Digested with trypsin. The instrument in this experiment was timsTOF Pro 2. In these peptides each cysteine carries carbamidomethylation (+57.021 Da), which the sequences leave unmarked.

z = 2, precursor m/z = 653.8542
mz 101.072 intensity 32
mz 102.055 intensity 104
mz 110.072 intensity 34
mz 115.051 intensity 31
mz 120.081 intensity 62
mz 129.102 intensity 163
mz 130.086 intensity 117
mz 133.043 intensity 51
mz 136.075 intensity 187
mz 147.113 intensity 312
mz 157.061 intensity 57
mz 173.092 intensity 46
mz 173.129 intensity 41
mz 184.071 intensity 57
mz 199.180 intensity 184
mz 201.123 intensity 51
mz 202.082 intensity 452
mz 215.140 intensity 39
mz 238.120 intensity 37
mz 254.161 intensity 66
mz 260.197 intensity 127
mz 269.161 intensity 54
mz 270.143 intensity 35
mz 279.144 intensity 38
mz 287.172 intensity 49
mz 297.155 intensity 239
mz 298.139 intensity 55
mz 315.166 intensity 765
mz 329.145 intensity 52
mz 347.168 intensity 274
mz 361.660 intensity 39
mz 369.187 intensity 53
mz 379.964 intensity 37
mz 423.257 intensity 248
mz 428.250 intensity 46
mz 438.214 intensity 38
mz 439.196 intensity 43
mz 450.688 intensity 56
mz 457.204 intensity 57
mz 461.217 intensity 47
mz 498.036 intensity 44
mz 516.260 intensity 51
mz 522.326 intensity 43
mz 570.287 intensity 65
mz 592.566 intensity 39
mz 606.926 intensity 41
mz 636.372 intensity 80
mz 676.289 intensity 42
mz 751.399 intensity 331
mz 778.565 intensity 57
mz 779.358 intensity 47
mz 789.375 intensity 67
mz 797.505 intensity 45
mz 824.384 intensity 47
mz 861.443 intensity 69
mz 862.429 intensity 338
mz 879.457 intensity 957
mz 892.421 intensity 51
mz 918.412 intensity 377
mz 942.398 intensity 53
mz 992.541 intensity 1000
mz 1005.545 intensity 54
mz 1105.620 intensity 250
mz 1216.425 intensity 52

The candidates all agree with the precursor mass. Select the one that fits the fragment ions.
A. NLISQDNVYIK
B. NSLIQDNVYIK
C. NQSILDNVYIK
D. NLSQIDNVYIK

Candidate B, NSLIQDNVYIK. The counts of b and y ions that match are 8 for A, 12 for B, 6 for C and 8 for D.

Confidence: confident, 99%
Peak assignments:
imm Q	101.072
y1-H2O	129.102
y1-NH3	130.086
imm Y	136.075
y1	147.113
SL-CO internal	173.129
b2-H2O	184.071
SL internal	201.123
b2	202.082
y2	260.197
a3	287.172
b3-H2O	297.155
b3-NH3	298.139
b3	315.166
DNV internal	329.145
y3	423.257
b4	428.250
QDNV internal	457.204
y4	522.326
y5	636.372
y6	751.399
y7-H2O	861.443
y7-NH3	862.429
y7	879.457
y8	992.541
y9	1105.620